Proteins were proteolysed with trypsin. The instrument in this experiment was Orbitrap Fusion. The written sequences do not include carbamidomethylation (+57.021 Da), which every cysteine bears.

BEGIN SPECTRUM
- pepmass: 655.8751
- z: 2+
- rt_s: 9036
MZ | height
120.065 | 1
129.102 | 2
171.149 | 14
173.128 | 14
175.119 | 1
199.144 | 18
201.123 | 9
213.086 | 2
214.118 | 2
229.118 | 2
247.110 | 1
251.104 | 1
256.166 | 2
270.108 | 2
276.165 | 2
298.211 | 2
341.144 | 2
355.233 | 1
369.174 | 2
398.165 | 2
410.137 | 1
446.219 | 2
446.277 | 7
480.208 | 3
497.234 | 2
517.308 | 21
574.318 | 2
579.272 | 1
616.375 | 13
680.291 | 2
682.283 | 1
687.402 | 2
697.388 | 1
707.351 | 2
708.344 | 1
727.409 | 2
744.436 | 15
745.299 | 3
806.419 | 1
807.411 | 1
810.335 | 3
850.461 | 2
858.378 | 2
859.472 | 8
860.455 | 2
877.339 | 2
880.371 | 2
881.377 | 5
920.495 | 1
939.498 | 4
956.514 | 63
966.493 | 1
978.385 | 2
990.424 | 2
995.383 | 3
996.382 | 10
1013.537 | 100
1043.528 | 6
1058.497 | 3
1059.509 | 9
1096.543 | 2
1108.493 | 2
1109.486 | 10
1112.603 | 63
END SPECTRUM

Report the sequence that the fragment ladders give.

The neutral mass is 1309.736 Da for the 2+ precursor at m/z 655.8751.

y ladder, starting at 19.018 for water plus a proton, read from the C-terminus:
y1 175.119: +156.101 = R
y2 276.165: +101.046 = T
y? 517.308: +241.143 = perhaps L/I + Q (order unknown)
y? 616.375: +99.067 = V
y? 744.436: +128.061 = Q
y? 956.514: +212.078 = perhaps D + P (order unknown)
y? 1013.537: +57.023 = G
y? 1112.603: +99.066 = V
Between the last y ion and the whole peptide (MH+): 198.14 = a mass that would fit V + V

b ions, from the N-terminus, starting at a proton (1.007):
b2 199.144: +198.137 = a mass that would fit V + V
b3 298.211: +99.067 = V
b4 355.233: +57.022 = G

These steps get as far as [gap 198.137]VG[gap 212.078]QV[gap 241.143]TR, leaving the gaps open.

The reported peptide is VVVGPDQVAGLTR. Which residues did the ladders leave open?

VV accounts for the 198.137 gap (calc. 198.137).
PD accounts for the 212.078 gap (calc. 212.080).
AGL accounts for the 241.143 gap (calc. 241.143).
Whole peptide: calculated 1309.735 Da, measured 1309.736.

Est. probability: 99%
Ion assignments: a2 171.149, y1 175.119, b2 199.144, internal PD 213.086, internal VVG 256.166, internal GPD 270.108, y2 276.165, b3 298.211, internal PDQ 341.144, b4 355.233, internal VGPD 369.174, internal GPDQ 398.165, y5 517.308, y6 616.375, y7-NH3 727.409, y7 744.436, y9 956.514, y10 1013.537, y11 1112.603